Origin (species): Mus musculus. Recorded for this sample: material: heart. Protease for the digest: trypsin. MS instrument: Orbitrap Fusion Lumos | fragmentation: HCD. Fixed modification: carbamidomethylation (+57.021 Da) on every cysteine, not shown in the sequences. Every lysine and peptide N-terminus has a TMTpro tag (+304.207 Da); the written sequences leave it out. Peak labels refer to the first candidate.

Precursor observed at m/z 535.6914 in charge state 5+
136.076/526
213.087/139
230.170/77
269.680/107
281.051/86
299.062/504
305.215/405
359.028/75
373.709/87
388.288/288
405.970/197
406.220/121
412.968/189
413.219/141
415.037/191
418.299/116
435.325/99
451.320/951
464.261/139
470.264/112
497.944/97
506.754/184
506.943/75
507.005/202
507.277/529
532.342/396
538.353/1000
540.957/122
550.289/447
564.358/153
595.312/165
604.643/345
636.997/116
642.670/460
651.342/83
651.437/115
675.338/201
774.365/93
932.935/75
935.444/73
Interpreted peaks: 451.320 is y1; 538.353 is y2; 269.680 is y2^2; 651.437 is y3; 774.365 is y10^2; 418.299 is b1; 532.342 is b2; 564.358 is b4^2; 136.076 is immonium Y; 305.215 is intact tag
Matches:
1) LNYKPQEEYPDLSK and a calcium ion in place of two protons (+37.947 Da), position not fixed by the fragments | low